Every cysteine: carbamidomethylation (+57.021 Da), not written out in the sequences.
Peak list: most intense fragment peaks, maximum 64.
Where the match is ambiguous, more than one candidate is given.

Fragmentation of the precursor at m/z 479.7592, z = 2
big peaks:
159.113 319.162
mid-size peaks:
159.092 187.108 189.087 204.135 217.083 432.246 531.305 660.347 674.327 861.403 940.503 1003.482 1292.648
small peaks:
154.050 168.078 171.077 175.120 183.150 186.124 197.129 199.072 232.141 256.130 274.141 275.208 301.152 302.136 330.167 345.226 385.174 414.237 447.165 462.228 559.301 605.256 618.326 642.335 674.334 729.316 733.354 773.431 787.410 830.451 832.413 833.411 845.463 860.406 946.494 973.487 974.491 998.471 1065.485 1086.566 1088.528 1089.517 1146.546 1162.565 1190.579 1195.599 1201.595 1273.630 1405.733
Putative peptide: QGLEWIGR
Assignment confidence: highly likely
Modifications: none | Chemical formula: C43H67N13O12 | Theoretical neutral mass: 957.5032 Da | Precursor error: +0.7 ppm | Cleavages seen: 7 of 7 | Measured neutral mass: 957.504 Da | Peptide ends: one end was not made by the enzyme | Order taken from the database: none
Ions assigned: immonium W = 159.09 | b2-H2O = 168.08 | y1 = 175.12 | y2 = 232.14 | y3 = 345.23 | y4 = 531.31 | y5-H2O = 642.34 | y5 = 660.35 | y6 = 773.43 | y7 = 830.45

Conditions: Species in the dataset: Homo sapiens and Mus musculus. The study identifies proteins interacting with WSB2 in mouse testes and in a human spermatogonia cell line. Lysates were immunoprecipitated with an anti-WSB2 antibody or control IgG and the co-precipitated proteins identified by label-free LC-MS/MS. Experimental condition: material: testis lysate; treatment: control IgG pull-down. Proteins were cut into peptides with trypsin. The instrument used was Orbitrap Fusion Lumos. The peak lists were processed by MaxQuant, which moves fragments of known charge to their 1+ m/z.